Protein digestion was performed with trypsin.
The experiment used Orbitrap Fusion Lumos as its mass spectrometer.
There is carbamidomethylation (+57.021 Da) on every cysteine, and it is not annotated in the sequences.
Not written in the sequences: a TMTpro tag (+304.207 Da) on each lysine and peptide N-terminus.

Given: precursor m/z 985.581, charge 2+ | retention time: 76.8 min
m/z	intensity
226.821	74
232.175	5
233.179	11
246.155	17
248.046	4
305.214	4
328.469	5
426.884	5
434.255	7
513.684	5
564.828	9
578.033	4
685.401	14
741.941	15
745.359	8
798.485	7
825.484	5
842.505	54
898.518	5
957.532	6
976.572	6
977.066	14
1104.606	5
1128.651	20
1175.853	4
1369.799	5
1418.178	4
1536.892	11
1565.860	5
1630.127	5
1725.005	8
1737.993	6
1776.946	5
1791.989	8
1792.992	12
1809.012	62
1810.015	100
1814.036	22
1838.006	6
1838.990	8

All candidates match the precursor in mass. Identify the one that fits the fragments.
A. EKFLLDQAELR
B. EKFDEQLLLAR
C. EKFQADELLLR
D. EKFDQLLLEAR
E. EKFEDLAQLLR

Answer: D, EKFDQLLLEAR. Ion types: b and y; matched: 6 for A, 9 for B, 5 for C, 13 for D and 5 for E.

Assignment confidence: 99%
Interpreted peaks: y2 (246.155); cleaved tag (305.214); b1 (434.255); b6^2 (685.401); b7^2 (741.941); b8^2 (798.485); y7-NH3 (825.484); y7 (842.505); b10^2 (898.518); y8 (957.532); precursor-H2O^2 (976.572); precursor-NH3^2 (977.066); y9 (1104.606); b4 (1128.651); b6 (1369.799); y10 (1536.892); b9 (1725.005)